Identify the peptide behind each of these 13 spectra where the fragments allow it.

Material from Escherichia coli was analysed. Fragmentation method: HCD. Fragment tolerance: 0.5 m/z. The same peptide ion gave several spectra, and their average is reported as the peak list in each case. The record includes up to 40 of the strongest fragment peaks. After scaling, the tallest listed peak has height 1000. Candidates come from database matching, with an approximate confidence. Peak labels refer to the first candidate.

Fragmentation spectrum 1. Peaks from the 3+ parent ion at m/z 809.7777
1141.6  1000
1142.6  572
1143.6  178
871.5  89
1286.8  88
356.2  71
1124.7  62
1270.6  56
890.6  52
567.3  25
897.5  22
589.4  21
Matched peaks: 1141.6 y11+; 1286.8 b12+; 356.2 y7-H2O++; 897.5 y9-H2O+; 1124.7 y11-NH3+; 1142.6 y11+ 13C
Top candidate: EQSKPVTIVGL[Label:13C(6)]QPEEGSSIPGIR
Match confidence: toss-up, 60%
Not ruled out: none of these, toss-up, 40%

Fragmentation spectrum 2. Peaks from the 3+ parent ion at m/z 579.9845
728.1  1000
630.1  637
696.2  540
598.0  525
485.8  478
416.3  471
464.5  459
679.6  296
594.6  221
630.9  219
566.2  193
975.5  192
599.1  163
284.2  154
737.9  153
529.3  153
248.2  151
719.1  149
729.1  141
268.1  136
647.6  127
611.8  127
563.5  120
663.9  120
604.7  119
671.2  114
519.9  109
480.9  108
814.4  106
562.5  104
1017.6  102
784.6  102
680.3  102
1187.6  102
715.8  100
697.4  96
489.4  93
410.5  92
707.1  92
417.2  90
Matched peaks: 248.2 y2+; 416.3 y4+; 529.3 y5+; 480.9 y8++; 1017.6 y9+; 566.2 y10++; 1187.6 y11+; 594.6 y11++; 630.1 y12++; 679.6 y13++; 728.1 y14++; 485.8 y14+++; 784.6 y15++; 284.2 b3+; 719.1 y14-H2O++; 417.2 y4+ 13C
Top candidate: AVIPVAGLGM[Oxidation]HM[Oxidation]LPATK
Match confidence: near certain, 99%
Not ruled out: nothing close

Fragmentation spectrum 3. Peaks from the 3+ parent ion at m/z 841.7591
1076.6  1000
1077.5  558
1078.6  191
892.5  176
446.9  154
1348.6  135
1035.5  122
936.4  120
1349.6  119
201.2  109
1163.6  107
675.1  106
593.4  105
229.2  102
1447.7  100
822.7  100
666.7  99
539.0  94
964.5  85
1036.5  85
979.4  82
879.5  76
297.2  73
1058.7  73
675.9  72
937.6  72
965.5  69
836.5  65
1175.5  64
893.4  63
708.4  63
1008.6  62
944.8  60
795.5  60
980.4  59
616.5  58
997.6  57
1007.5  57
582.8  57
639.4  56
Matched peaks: 593.4 y5+; 297.2 y5++; 708.4 y6+; 795.5 y7+; 892.5 y8+; 446.9 y8++; 979.4 y9+; 1076.6 y10+; 539.0 y10++; 229.2 b2+; 964.5 b8+; 1035.5 b9+; 1163.6 b10+; 1348.6 b12+; 675.1 b12++; 1447.7 b13+; 201.2 a2+; 936.4 a8+; 1007.5 a9+; 893.4 y8+ 13C; 980.4 y9+ 13C; 1036.5 b9+ 13C; 1077.5 y10+ 13C; 1349.6 b12+ 13C
Top candidate: DLIWEHGLAQNAVPSPSDALFSR
Match confidence: near certain, 99%
Not ruled out: nothing close

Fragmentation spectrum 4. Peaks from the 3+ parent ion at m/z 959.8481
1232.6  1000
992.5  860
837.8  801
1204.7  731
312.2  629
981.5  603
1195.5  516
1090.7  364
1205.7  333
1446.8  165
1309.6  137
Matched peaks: 1090.7 y9+; 1204.7 y10+; 1232.6 b11+; 1446.8 b13+; 837.8 b15++; 1205.7 y10+ 13C
Top candidate: Q[Gln->pyro-Glu]LFQQALHSPVLTNLNVWYVPEAVK
Match confidence: toss-up, 60%
Not ruled out: none of these, toss-up, 40%

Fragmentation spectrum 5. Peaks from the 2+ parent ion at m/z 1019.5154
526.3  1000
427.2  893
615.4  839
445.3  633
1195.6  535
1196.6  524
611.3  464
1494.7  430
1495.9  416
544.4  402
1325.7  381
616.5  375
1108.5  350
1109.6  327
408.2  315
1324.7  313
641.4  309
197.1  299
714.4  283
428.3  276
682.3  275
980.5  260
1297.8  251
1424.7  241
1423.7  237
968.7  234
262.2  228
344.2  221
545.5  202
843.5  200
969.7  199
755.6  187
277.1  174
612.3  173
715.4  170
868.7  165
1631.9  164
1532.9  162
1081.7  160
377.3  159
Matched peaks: 445.3 y4+; 544.4 y5+; 641.4 y6+; 968.7 y9+; 1081.7 y10+; 1297.8 y12+; 277.1 b2+; 408.2 b3+; 1494.7 b13+; 427.2 y4-H2O+; 526.3 y5-H2O+; 1495.9 b13+ 13C
Top candidate: M[Oxidation]EMVSFSELVLN[Deamidated]PVAQVK
Match confidence: likely, 75%
Not ruled out: MEM[Oxidation]VSFSELVLN[Deamidated]PVAQVK, long shot, 15%
The fragments leave the site open.

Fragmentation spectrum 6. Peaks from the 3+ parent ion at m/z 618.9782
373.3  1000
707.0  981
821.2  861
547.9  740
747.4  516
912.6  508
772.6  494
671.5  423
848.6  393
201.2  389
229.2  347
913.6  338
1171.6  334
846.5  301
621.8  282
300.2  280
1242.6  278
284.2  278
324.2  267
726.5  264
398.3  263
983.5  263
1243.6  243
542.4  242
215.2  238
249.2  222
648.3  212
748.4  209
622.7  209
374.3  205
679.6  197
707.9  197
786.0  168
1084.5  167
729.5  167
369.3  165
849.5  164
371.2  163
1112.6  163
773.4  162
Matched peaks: 373.3 y3+; 648.3 y5+; 747.4 y6+; 846.5 y7+; 983.5 y8+; 1084.5 y9+; 1171.6 y10+; 1242.6 y11+; 621.8 y11++; 671.5 y12++; 707.0 y13++; 772.6 y14++; 821.2 y15++; 547.9 y15+++; 215.2 b2+; 729.5 y6-H2O+; 284.2 a3+; 374.3 y3+ 13C; 748.4 y6+ 13C; 1243.6 y11+ 13C
Top candidate: ITPMAVASTHVVC[Carbamidomethyl]DPTR
Match confidence: near certain, 99%
Not ruled out: nothing close

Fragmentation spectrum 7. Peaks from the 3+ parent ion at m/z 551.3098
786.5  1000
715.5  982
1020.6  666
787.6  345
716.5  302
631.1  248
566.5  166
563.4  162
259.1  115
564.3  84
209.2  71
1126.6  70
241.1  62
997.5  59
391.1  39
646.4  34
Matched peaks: 715.5 y7+; 786.5 y8+; 1020.6 y10+; 566.5 y11-H2O++; 631.1 y12-H2O++; 716.5 y7+ 13C; 787.6 y8+ 13C
Top candidate: LFLEESFAAGLHAL[Label:13C(6)]K
Match confidence: toss-up, 60%
Not ruled out: none of these, toss-up, 40%

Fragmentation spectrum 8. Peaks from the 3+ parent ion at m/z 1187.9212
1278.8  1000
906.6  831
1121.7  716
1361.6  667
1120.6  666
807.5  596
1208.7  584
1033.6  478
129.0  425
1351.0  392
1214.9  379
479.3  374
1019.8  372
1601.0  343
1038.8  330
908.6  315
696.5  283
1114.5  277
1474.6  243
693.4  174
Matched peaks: 479.3 y4+; 693.4 y6+; 807.5 y7+; 906.6 y8+; 1019.8 y9+; 1120.6 y10+; 1278.8 y12+; 1361.6 b12+; 1474.6 b13+; 129.0 y1-H2O+
Top candidate: AELLSYQDNNNVLDPQAQAQAASTLVNTLM[Oxidation]GQK
Match confidence: very likely, 90%
Not ruled out: nothing close

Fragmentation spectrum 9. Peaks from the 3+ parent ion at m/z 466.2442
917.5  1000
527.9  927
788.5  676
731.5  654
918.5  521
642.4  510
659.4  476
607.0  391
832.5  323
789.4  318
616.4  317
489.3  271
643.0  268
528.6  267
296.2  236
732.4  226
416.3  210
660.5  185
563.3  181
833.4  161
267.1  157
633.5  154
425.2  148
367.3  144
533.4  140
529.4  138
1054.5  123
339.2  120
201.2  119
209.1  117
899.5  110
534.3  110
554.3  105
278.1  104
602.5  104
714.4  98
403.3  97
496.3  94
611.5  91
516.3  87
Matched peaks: 489.3 y4+; 602.5 y5+; 659.4 y6+; 788.5 y7+; 917.5 y8+; 1054.5 y9+; 527.9 y9++; 563.3 y10++; 607.0 y11++; 642.4 y12++; 554.3 y10-H2O++; 633.5 y12-H2O++; 296.2 b6-H2O++; 660.5 y6+ 13C; 789.4 y7+ 13C; 918.5 y8+ 13C
Top candidate: LASAHEEGLSNLR
Match confidence: near certain, 99%
Not ruled out: nothing close

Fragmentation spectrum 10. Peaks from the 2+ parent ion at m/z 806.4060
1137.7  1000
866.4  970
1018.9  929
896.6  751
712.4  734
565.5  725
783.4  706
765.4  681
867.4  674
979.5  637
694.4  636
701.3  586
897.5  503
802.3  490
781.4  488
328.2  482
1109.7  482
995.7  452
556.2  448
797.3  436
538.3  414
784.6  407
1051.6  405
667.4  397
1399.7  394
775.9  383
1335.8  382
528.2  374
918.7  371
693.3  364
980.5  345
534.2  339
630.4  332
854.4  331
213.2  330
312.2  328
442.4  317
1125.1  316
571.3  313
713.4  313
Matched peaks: 694.4 y6+; 765.4 y7+; 866.4 y8+; 979.5 y9+; 1137.7 y11+; 1399.7 y13+; 213.2 b2+; 328.2 b3+; 797.3 parent-H2O++; 867.4 y8+ 13C; 980.5 y9+ 13C
Top candidate: LVDFSALTAGLDM[Oxidation]SR
Match confidence: near certain, 99%
Not ruled out: nothing close

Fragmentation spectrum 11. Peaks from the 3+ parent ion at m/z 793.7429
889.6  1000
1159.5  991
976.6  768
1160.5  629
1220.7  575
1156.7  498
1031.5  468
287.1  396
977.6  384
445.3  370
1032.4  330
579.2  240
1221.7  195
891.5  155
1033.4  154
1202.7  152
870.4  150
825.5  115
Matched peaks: 889.6 y8+; 445.3 y8++; 976.6 y9+; 1220.7 y11+; 287.1 b3+; 1031.5 b9+; 1159.5 b10+; 1202.7 y11-H2O+; 977.6 y9+ 13C; 1032.4 b9+ 13C; 1160.5 b10+ 13C; 1221.7 y11+ 13C
Top candidate: GNDMISHLYQPM[Oxidation]SPSVL[Label:13C(6)]NLIK
Match confidence: very likely, 90%
Not ruled out: nothing close

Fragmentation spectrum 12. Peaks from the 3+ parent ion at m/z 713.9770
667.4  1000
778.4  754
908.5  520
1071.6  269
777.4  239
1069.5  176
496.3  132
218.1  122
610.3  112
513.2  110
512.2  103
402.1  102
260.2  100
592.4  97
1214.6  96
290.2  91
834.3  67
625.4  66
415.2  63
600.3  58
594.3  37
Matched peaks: 496.3 y4+; 610.3 y5+; 667.4 y6+; 908.5 y8+; 1071.6 y9+; 1069.5 b11+; 592.4 y5-H2O+; 1214.6 y10-NH3+; 834.3 b9-H2O+; 777.4 y7-H2O+ or b8-H2O+; 778.4 y7-NH3+ or b8-NH3+
Top candidate: GQGC[Carbamidomethyl]YASAGGC[Carbamidomethyl]YLQGNDDL[Label:13C(6)]K
Match confidence: very likely, 90%
Not ruled out: nothing close

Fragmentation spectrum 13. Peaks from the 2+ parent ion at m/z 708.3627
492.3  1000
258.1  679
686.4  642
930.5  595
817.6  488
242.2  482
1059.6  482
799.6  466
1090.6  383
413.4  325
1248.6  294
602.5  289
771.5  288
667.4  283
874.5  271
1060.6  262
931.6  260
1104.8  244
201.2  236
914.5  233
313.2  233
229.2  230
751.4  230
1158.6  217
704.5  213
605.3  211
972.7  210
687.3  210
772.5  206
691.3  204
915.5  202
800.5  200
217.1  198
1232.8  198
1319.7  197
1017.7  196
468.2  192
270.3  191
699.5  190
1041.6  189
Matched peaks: 413.4 y3+; 686.4 y6+; 799.6 y7+; 930.5 y8+; 1059.6 y9+; 1158.6 y10+; 258.1 b3+; 1041.6 y9-H2O+; 468.2 b5-H2O+; 699.5 parent-H2O++; 687.3 y6+ 13C; 800.5 y7+ 13C; 931.6 y8+ 13C; 1060.6 y9+ 13C
Top candidate: GAEVEMLSADFL[Label:13C(6)]K
Match confidence: near certain, 99%
Not ruled out: nothing close